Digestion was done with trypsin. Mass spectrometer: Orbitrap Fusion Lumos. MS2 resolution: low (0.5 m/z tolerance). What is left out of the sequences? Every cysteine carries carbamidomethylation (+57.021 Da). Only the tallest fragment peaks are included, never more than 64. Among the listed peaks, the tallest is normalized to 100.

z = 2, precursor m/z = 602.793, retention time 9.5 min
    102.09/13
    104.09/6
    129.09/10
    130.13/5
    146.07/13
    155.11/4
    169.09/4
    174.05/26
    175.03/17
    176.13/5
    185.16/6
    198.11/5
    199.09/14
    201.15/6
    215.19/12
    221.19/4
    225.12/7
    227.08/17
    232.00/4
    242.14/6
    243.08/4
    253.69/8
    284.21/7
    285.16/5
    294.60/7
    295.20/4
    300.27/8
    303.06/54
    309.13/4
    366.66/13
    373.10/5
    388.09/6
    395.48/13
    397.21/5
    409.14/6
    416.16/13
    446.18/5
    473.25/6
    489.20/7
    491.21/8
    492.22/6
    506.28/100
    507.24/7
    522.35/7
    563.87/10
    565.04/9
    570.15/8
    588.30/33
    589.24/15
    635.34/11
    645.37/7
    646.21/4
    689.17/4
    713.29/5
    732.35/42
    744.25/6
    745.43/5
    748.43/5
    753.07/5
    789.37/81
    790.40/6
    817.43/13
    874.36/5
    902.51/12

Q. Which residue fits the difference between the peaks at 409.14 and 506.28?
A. The match is proline (P): gap 97.14, residue mass 97.05.

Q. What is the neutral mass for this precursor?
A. A neutral mass of 1203.571 Da follows from (m/z − 1.00728) × 2.

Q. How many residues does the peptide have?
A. The peptide is 10 residues long.

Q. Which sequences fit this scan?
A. [+42.0106]-MELGPEPPHR
How sure: 99%

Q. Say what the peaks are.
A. Imm-M at 104.09, a1+ at 146.07, b1+ at 174.05, y2-NH3+ at 295.20, b2+ at 303.06, y6++ at 366.66, a3+ at 388.09, y7++ at 395.48, y3+ at 409.14, b3+ at 416.16, b4+ at 473.25, y4-NH3+ at 489.20, y4+ at 506.28, y4+ M+1 at 507.24, b5+ at 570.15, y5+ at 635.34, y6+ at 732.35, y7+ at 789.37, y7+ M+1 at 790.40, y8+ at 902.51

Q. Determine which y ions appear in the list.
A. y3, y4, y5, y6, y7 and y8.